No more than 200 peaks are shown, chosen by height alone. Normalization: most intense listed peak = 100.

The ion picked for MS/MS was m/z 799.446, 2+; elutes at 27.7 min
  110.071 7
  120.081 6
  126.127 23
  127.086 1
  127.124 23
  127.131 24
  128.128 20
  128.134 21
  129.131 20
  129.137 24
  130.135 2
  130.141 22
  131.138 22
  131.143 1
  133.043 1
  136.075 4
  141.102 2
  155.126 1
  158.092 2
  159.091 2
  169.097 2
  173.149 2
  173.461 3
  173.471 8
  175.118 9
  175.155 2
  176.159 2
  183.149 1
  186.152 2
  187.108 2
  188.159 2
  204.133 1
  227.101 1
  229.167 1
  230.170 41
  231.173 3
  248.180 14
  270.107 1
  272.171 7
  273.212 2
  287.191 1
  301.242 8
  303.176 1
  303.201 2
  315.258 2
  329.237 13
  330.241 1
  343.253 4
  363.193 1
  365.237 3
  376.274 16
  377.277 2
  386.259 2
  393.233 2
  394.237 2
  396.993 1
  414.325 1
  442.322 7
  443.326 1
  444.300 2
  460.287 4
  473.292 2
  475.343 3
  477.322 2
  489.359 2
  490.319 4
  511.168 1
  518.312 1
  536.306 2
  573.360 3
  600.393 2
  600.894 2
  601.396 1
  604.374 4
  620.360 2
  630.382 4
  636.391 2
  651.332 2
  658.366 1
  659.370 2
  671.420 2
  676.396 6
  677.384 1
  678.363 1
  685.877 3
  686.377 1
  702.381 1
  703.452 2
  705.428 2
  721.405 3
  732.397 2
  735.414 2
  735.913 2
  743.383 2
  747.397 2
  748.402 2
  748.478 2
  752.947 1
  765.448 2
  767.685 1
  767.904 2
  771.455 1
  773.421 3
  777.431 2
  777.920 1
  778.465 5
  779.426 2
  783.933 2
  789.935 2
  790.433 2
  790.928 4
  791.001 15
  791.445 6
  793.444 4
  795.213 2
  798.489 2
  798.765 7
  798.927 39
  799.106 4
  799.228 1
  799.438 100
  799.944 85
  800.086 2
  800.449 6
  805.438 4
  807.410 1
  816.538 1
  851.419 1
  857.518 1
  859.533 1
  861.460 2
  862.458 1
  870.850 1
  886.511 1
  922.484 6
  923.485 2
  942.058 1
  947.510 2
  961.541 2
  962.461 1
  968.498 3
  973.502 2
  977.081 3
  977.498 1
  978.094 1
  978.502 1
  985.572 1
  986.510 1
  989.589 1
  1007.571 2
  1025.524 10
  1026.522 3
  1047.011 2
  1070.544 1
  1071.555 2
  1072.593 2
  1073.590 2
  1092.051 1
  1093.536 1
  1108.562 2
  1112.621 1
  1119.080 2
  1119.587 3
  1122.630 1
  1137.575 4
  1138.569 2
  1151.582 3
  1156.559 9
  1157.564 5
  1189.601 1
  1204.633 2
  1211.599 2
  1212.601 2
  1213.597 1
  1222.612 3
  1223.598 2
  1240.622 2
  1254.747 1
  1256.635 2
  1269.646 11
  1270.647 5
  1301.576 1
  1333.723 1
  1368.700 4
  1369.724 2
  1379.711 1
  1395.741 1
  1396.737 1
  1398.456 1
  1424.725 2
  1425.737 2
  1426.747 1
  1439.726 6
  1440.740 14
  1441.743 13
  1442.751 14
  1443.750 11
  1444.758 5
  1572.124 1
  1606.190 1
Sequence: (+229.16)-VIMGYEWNK(+229.16)
Probability: 99%
Modifications: a TMT 6/10/11-plex tag on the N-terminus and a TMT 6/10/11-plex tag on K9
Molecular formula: C69[13C]8H118N14[15N]2O18S
Calculated mass: 1596.8740 Da
Bond coverage: 8 of 8
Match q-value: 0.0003
From protein: Splicing factor Cactin (CTHT_0074270, G0SI28)
Neutral mass: 1596.877 Da
Order not shown by the fragments: none
Ions assigned:
  126.127 reporter ion
  127.124 reporter ion
  127.131 reporter ion
  128.128 reporter ion
  128.134 reporter ion
  129.131 reporter ion
  129.137 reporter ion
  130.135 reporter ion
  130.141 reporter ion
  131.138 reporter ion
  131.143 reporter ion
  136.075 Y immonium
  159.091 W immonium
  230.170 cleaved tag
  231.173 cleaved tag 13C
  301.242 a1
  329.237 b1
  330.241 b1 13C
  376.274 y1
  377.277 y1 13C
  414.325 a2
  442.322 b2
  443.326 b2 13C
  473.292 y2-NH3
  490.319 y2
  573.360 b3
  630.382 b4
  659.370 y3-NH3
  676.396 y3
  765.448 a5
  790.433 precursor-H2O^2
  790.928 precursor-NH3^2
  793.444 b5
  799.438 precursor^2
  799.944 precursor^2 13C
  800.449 precursor^2 13C2
  805.438 y4
  922.484 b6
  923.485 b6 13C
  968.498 y5
  1025.524 y6
  1026.522 y6 13C
  1108.562 b7
  1156.559 y7
  1157.564 y7 13C
  1222.612 b8
  1269.646 y8
  1270.647 y8 13C
Likely also present: (+229.16)-GVSFTFGPDVVSR [z=2] - y1 175.118, b2 386.259, y4 460.287, b4 620.360, b5 721.405, y9 977.498, b9 1137.575, y11 1211.599

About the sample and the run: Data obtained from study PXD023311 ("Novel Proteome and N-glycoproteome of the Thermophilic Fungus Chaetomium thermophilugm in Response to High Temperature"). Source organism: Thermochaetoides thermophila. Sample details: strain: CGMCC 3.17990; material: mycelium; medium: CCM medium; time: 3 days growth; temperature: 30, 50 and 55 °C mixed in one TMT set; fraction: 17. The digesting enzyme was trypsin. MS2 spectra: HCD, acquired on Q Exactive Plus.